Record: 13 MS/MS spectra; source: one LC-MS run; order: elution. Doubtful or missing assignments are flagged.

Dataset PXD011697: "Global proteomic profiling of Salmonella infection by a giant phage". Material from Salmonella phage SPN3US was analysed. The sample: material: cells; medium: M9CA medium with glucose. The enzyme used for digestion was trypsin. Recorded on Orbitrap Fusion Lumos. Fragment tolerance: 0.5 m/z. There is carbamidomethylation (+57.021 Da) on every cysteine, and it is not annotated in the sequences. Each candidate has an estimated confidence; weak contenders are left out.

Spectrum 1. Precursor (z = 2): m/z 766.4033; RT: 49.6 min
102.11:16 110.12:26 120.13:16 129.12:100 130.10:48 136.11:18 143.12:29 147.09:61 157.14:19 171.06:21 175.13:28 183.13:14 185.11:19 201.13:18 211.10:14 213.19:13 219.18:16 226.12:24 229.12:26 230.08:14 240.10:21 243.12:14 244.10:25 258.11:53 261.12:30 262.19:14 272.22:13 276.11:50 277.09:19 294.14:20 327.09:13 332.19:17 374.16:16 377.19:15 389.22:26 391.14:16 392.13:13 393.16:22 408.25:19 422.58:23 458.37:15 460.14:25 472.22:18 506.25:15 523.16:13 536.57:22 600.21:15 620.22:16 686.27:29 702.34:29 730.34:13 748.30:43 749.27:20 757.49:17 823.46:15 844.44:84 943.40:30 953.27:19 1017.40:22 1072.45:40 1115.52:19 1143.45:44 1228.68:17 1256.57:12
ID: RTLTQEDVEALEK (secure)
Error: +2.0 ppm
Measured neutral mass: 1530.792 Da
Fragment ions:
- 129.12: a1
- 147.09: y1
- 240.10: b2-H2O
- 258.11: b2
- 276.11: y2
- 389.22: y3
- 460.14: y4
- 472.22: b4
- 600.21: b5
- 757.49: prec-H2O 2+
- 844.44: b7
- 943.40: b8
- 1072.45: b9
- 1115.52: a10
- 1143.45: b10
- 1256.57: b11

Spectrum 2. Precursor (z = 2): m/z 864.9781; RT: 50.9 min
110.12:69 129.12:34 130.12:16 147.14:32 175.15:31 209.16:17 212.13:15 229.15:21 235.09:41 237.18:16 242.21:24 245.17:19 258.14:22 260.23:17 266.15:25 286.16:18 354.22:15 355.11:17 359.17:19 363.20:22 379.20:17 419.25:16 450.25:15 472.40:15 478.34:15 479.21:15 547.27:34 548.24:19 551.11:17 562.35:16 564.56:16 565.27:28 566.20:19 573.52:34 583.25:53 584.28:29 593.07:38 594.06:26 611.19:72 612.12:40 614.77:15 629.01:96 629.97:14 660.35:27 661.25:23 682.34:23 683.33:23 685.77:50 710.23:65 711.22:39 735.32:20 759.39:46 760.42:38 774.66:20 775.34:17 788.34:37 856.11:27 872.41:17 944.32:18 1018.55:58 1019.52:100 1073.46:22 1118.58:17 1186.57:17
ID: AADESHVPALHQLVLK isolated at M+1 (probable)
Measured neutral mass: 1727.942 Da (M+1 peak)
Fragment ions:
- 110.12: imm. H
- 129.12: y1-H2O
- 147.14: y1
- 242.21: y2-H2O
- 258.14: b3
- 260.23: y2
- 359.17: y3
- 472.40: y4
- 583.25: a6 or y5-NH3
- 593.07: b6-H2O
- 611.19: b6
- 629.01: b12 2+
- 682.34: a7
- 710.23: b7
- 711.22: b7 M+1
- 1018.55: y9

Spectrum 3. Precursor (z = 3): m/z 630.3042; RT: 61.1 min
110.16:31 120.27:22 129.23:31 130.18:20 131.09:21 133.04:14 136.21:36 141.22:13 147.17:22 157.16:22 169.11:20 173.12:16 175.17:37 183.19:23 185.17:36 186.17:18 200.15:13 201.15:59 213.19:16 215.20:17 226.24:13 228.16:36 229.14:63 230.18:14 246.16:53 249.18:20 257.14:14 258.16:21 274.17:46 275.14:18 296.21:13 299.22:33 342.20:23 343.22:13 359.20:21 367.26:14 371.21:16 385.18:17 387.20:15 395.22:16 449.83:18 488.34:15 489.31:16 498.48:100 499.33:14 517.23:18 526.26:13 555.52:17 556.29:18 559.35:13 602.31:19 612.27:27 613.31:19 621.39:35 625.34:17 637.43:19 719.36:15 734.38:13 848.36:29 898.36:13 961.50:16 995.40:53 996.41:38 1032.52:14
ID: VELCLYDPSGEHEIAR isolated at M+1 (secure)
Measured neutral mass: 1887.891 Da (M+1 peak)
Fragment ions:
- 110.16: imm. H
- 136.21: imm. Y
- 175.17: y1
- 201.15: a2
- 228.16: y2-H2O
- 229.14: b2
- 246.16: y2
- 342.20: b3
- 359.20: y3
- 449.83: y8 2+
- 488.34: y4
- 498.48: y9 2+
- 625.34: y5
- 637.43: y11 2+
- 848.36: b15-H2O 2+
- 898.36: y8
- 995.40: y9
- 996.41: y9 M+1

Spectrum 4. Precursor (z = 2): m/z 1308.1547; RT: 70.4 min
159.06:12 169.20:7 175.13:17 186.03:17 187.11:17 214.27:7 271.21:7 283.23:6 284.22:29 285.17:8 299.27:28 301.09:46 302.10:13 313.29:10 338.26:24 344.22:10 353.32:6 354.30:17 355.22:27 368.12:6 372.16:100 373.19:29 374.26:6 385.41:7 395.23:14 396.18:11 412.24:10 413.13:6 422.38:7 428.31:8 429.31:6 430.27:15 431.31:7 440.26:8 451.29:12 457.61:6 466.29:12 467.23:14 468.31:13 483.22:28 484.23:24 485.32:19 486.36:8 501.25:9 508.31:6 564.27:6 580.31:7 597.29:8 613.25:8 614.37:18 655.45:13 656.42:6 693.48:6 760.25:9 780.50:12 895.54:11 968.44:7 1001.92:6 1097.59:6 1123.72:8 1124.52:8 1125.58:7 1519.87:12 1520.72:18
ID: SVNAIEPADAQPVAQTQN[+0.9840]SELIYR (favoured) or SVNAIEPADAQPVAQTQ[+0.9840]NSELIYR (outside chance) or SVNAIEPADAQPVAQ[+0.9840]TQNSELIYR (outside chance)
Positional isomers that this scan does not fully resolve.
Measured neutral mass: 2614.295 Da
Fragment ions, assuming the first:
- 159.06: a2
- 169.20: b2-H2O
- 175.13: y1
- 187.11: b2
- 283.23: b3-H2O
- 284.22: b3-NH3
- 301.09: b3
- 338.26: y2
- 344.22: a4
- 354.30: b4-H2O
- 355.22: b4-NH3
- 372.16: b4
- 373.19: b4 M+1
- 451.29: y3
- 467.23: b5-H2O
- 485.32: b5
- 486.36: b5 M+1
- 564.27: y4
- 597.29: b6-NH3
- 614.37: b6
- 780.50: y6
- 895.54: y7
- 968.44: b10
- 1124.52: y9
- 1125.58: y9 M+1
- 1519.87: y13

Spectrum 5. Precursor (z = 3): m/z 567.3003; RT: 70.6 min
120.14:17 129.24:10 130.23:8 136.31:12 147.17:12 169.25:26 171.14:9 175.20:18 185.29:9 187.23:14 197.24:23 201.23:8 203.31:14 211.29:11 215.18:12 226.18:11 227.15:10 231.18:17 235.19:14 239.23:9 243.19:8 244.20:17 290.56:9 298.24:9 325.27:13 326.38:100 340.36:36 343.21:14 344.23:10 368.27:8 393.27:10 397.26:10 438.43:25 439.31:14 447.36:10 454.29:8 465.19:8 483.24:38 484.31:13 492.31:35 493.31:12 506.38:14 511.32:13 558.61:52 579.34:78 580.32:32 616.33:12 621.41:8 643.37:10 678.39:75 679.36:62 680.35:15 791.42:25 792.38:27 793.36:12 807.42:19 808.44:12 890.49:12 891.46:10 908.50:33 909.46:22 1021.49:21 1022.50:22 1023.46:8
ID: PHTM[+15.9949]PVITEVSGFIR (secure)
Error: +1.6 ppm
Measured neutral mass: 1698.879 Da
Fragment ions:
- 120.14: imm. F
- 175.20: y1
- 235.19: b2
- 340.36: b6 2+
- 438.43: b8-H2O 2+
- 447.36: b8 2+
- 465.19: b4-H2O
- 483.24: b4
- 484.31: b4 M+1
- 492.31: y4
- 493.31: y4 M+1
- 511.32: y9 2+
- 579.34: y5
- 678.39: y6
- 792.38: b7
- 793.36: b7 M+1
- 807.42: y7
- 808.44: y7 M+1
- 908.50: y8
- 909.46: y8 M+1
- 1021.49: y9
- 1022.50: b9
- 1023.46: b9 M+1

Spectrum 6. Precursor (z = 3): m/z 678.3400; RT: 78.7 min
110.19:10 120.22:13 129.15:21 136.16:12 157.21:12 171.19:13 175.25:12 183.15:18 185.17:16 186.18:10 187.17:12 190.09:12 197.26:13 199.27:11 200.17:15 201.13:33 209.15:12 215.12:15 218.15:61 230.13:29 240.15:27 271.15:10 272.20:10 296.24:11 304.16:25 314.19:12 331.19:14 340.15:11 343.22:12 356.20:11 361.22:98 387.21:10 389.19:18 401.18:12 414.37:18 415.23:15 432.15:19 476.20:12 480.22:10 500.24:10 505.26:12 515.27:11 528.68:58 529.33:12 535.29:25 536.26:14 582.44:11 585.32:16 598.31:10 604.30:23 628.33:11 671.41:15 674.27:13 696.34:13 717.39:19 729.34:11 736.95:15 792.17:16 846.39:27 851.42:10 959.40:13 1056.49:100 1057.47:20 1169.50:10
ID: GCLTQMGDIPLEIKDWR isolated at M+1 (secure)
Measured neutral mass: 2031.998 Da (M+1 peak)
Fragment ions:
- 175.25: y1
- 190.09: a2
- 218.15: b2
- 331.19: b3
- 361.22: y2
- 432.15: b4 or b8 2+
- 476.20: y3
- 528.68: y8 2+
- 585.32: y9 2+
- 604.30: y4
- 671.41: y11 2+
- 674.27: b6-NH3
- 717.39: y5
- 736.95: y12 2+
- 846.39: y6
- 851.42: y14 2+
- 959.40: y7 or b9-NH3
- 1056.49: y8
- 1057.47: y8 M+1
- 1169.50: y9 or b11-NH3

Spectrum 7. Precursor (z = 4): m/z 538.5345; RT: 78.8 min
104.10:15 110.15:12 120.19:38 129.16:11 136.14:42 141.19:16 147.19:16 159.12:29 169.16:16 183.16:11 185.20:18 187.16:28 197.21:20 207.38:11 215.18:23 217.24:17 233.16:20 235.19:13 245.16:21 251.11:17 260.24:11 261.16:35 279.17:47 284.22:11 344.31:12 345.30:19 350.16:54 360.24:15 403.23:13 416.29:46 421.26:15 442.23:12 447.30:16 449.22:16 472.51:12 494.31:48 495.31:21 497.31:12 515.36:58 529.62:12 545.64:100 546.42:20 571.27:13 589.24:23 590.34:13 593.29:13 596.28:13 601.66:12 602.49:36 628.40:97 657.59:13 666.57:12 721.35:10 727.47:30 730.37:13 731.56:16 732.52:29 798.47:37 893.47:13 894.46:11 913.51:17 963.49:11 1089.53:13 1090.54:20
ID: GEASPFVMELPVYHVPHIK isolated at M+1 (secure)
Measured neutral mass: 2150.109 Da (M+1 peak)
Fragment ions:
- 104.10: imm. M
- 110.15: imm. H
- 120.19: imm. F
- 129.16: y1-H2O
- 136.14: imm. Y
- 147.19: y1
- 159.12: a2
- 169.16: b2-H2O
- 187.16: b2
- 260.24: y2
- 345.30: b4
- 442.23: b5
- 447.30: y7 2+
- 494.31: y4
- 495.31: y4 M+1
- 545.64: y9 2+
- 589.24: b6
- 593.29: y5
- 666.57: y11 2+
- 730.37: y6
- 893.47: y7
- 1089.53: y9

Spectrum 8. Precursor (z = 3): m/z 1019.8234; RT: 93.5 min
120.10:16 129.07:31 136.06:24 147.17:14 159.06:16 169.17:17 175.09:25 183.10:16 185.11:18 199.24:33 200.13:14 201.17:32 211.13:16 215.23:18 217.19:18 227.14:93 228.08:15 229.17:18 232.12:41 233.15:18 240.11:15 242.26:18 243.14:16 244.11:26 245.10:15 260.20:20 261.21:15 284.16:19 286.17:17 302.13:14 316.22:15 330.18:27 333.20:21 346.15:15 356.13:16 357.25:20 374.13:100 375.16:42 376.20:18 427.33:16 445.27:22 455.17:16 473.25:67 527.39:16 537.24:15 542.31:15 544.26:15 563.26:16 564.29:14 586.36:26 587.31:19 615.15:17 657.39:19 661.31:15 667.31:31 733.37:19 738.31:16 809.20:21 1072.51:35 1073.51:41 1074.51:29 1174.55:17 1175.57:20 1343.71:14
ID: [+26.0157]-EAFVLADGQNELQVPMTYTDAAGNTFTK (uncertain)
Measured neutral mass: 3056.448 Da
Fragment ions:
- 120.10: imm. F
- 129.07: y1-H2O
- 136.06: imm. Y
- 147.17: y1
- 199.24: a2
- 227.14: b2
- 346.15: a3
- 356.13: b3-H2O
- 374.13: b3
- 445.27: a4
- 455.17: b4-H2O
- 473.25: b4
- 586.36: b5
- 657.39: b6
- 667.31: y6
- 738.31: y7
- 809.20: y15 2+

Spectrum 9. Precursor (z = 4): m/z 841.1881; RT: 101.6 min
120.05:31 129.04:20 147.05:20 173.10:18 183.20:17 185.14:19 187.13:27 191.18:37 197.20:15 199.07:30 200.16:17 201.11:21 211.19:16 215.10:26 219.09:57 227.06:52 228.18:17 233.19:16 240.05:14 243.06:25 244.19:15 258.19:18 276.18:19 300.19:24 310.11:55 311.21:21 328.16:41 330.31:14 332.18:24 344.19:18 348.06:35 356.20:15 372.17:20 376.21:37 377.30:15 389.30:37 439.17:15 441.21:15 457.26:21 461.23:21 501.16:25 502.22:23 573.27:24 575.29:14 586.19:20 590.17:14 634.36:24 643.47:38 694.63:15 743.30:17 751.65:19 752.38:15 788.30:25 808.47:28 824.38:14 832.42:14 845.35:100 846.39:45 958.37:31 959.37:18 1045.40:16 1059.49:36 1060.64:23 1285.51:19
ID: AFLEEVDKLSQQNITMDLPETLGSQAILEK isolated at M+1 (probable)
Measured neutral mass: 3360.723 Da (M+1 peak)
Fragment ions:
- 120.05: imm. F
- 129.04: y1-H2O
- 147.05: y1
- 191.18: a2
- 201.11: b2-H2O
- 219.09: b2
- 276.18: y2
- 332.18: b3
- 372.17: y3-NH3
- 389.30: y3
- 461.23: b4
- 573.27: y5
- 590.17: b5
- 643.47: y12 2+
- 788.30: y7
- 808.47: b14 2+
- 845.35: y8
- 846.39: y8 M+1
- 958.37: y9
- 959.37: y9 M+1
- 1045.40: b9
- 1059.49: y10
- 1060.64: y10 M+1
- 1285.51: y12

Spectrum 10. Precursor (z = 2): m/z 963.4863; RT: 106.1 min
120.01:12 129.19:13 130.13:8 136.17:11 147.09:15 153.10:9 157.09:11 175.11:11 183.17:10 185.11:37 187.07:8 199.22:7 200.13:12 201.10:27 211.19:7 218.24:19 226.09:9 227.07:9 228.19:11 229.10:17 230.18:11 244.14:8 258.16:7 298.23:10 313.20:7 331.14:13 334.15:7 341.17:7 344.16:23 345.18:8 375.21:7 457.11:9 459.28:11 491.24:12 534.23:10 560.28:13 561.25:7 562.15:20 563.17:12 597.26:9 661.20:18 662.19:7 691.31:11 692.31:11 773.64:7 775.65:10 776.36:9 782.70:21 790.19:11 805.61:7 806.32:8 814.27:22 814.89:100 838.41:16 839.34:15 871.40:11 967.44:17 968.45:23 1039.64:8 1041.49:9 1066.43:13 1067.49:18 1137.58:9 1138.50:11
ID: LAIPMDM[+15.9949]AVEFMTQIAK isolated at M+1 (uncertain) or LAIPM[+15.9949]DMAVEFMTQIAK isolated at M+1 (uncertain)
Positional isomers that this scan does not fully resolve.
Measured neutral mass: 1924.958 Da (M+1 peak)
Fragment ions, assuming the first:
- 120.01: imm. F
- 147.09: y1
- 157.09: a2
- 185.11: b2
- 200.13: y2-H2O
- 201.10: y2-NH3
- 218.24: y2
- 298.23: b3
- 313.20: y3-H2O
- 331.14: y3
- 459.28: y4
- 560.28: y5
- 691.31: y6
- 814.27: y14 2+
- 838.41: y7
- 967.44: y8
- 1066.43: y9
- 1137.58: y10

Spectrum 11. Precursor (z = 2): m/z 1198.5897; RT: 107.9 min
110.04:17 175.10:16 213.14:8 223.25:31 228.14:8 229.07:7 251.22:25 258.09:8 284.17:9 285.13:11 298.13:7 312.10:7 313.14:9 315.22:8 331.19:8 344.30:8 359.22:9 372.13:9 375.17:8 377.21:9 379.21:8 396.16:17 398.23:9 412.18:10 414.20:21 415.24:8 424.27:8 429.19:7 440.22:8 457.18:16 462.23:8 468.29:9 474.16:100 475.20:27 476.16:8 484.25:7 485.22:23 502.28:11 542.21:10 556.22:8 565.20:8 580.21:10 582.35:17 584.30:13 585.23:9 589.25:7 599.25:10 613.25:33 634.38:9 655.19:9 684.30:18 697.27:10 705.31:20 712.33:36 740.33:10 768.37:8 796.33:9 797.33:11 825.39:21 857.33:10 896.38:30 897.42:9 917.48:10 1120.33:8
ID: NSLGNLFSVETLTEMGIDPAMR isolated at M+1 (probable)
Measured neutral mass: 2395.165 Da (M+1 peak)
Fragment ions:
- 175.10: y1
- 298.13: b3-NH3
- 315.22: b3
- 344.30: a4
- 359.22: y3-H2O
- 372.13: b4
- 377.21: y3
- 457.18: y4-NH3
- 468.29: b5-H2O
- 474.16: y4
- 475.20: y4 M+1
- 582.35: b6-NH3
- 589.25: y5
- 599.25: b6
- 684.30: y6-H2O
- 825.39: y15 2+
- 1120.33: y10

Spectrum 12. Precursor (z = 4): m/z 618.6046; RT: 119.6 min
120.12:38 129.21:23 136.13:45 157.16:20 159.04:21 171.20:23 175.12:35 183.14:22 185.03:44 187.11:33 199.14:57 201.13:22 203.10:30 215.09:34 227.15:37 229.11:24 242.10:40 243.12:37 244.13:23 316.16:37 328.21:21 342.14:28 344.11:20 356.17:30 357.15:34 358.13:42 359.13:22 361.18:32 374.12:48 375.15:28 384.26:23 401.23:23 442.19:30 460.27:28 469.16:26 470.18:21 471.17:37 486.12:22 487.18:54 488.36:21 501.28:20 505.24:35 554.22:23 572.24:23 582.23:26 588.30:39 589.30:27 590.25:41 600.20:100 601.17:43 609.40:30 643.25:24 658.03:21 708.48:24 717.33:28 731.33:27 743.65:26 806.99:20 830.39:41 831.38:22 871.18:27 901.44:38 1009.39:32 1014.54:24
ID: MALIVDPMLATGGSVIATIDLLKK isolated at M+1 (probable)
Measured neutral mass: 2470.389 Da (M+1 peak)
Fragment ions:
- 175.12: a2
- 203.10: b2
- 316.16: b3
- 501.28: y4
- 643.25: b6
- 658.03: y13 2+
- 708.48: y14 2+
- 830.39: y7
- 831.38: y7 M+1
- 871.18: b8 or b18 2+
- 901.44: y8
- 1014.54: y9

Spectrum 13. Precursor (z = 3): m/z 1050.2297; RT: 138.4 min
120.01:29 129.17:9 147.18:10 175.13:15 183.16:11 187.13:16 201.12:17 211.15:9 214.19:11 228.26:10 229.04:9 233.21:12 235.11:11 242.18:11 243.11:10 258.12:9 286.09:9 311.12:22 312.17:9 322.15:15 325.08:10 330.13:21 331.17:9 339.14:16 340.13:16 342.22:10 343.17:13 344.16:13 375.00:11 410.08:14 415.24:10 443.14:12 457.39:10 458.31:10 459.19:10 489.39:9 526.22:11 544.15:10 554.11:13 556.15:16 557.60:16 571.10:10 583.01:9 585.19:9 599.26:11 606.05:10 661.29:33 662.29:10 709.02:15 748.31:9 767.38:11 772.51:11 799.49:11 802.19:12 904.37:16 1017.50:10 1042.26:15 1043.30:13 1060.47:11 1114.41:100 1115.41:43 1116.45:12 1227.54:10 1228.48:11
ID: IDTLQLDNFLTTGFLDILPLNEPLEFR isolated at M+1 (secure)
Measured neutral mass: 3147.667 Da (M+1 peak)
Fragment ions:
- 120.01: imm. F
- 175.13: y1
- 201.12: a2
- 322.15: y2
- 330.13: b3
- 443.14: b4
- 661.29: y5
- 662.29: y5 M+1
- 799.49: b7
- 904.37: y7
- 1017.50: y8
- 1060.47: b9
- 1114.41: y9
- 1115.41: y9 M+1
- 1227.54: y10